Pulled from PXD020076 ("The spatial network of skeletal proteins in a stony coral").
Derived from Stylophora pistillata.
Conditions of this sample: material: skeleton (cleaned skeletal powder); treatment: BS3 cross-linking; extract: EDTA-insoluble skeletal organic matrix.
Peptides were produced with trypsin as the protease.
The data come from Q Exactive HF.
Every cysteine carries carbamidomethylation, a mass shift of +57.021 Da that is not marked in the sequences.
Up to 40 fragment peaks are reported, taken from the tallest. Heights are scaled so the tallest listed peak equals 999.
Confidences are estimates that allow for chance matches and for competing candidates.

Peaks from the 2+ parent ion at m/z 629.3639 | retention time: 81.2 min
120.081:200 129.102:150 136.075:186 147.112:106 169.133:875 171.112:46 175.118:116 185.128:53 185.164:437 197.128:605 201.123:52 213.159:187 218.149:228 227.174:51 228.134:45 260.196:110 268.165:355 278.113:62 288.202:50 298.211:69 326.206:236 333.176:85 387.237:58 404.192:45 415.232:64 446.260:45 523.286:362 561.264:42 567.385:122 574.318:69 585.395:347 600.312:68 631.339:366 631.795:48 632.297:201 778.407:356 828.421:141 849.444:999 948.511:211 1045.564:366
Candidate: IVPVAFGGAIDAK
Conf.: 0.99
Modifications: none; Molecular formula: C59H96N14O16; Mass error: +0.3 ppm; Bonds covered: 10 of 12; Protein: Agrin (AGRN, A0A2B4SE78); Protein positions: 1051-1063; Taxon: Stylophora pistillata
Labelled peaks:
120.081 200 Imm-F
129.102 150 y1-18
136.075 186 unassigned
147.112 106 y1
169.133 875 internal VP-28
171.112 46 internal VA
175.118 116 unassigned
185.128 53 internal AI
185.164 437 a2
197.128 605 internal VP
201.123 52 y2-17
213.159 187 b2
218.149 228 y2
227.174 51 unassigned
228.134 45 unassigned
260.196 110 unassigned
268.165 355 internal PVA
278.113 62 unassigned
288.202 50 unassigned
298.211 69 unassigned
326.206 236 unassigned
333.176 85 y3
387.237 58 unassigned
404.192 45 unassigned
415.232 64 internal PVAF
446.260 45 y4
523.286 362 y11^2
561.264 42 unassigned
567.385 122 unassigned
574.318 69 y6
585.395 347 unassigned
600.312 68 unassigned
631.339 366 y7
631.795 48 unassigned
632.297 201 unassigned
778.407 356 y8
828.421 141 unassigned
849.444 999 y9
948.511 211 y10
1045.564 366 y11